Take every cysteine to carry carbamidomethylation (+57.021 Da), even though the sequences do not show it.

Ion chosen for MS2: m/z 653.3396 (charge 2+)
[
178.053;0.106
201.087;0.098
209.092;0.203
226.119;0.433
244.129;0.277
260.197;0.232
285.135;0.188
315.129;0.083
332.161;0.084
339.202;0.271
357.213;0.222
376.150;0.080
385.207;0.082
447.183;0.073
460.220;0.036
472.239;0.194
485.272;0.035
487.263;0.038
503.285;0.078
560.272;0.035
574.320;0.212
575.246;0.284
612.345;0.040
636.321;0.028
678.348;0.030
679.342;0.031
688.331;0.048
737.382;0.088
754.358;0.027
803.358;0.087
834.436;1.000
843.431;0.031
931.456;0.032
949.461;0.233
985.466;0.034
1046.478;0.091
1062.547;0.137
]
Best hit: DKLDPYAQDLK
Estimated probability: 99%
Next best: -
Modifications: none | Elemental formula: C58H92N14O20 | Theoretical neutral mass: 1304.6612 Da | Share of listed intensity explained: 79% | Backbone bonds with an ion: 8 of 10 | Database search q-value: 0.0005
Assigned peaks:
b2-H2O+	226.119
b2+	244.129
y2+	260.197
int AQD	315.129
int PYA	332.161
b3-H2O+	339.202
b3+	357.213
int DPY	376.150
int PYAQ	460.220
b4+	472.239
y4-H2O+	485.272
y4+	503.285
y5+	574.320
int PYAQD	575.246
int PYAQDL	688.331
y6+	737.382
y7+	834.436
b8+	931.456
y8+	949.461
b9+	1046.478
y9+	1062.547

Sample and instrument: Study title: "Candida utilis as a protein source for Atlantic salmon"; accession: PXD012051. Origin (species): Salmo salar. Sample conditions: material: blood plasma. The sample was digested using trypsin. The data come from Q Exactive.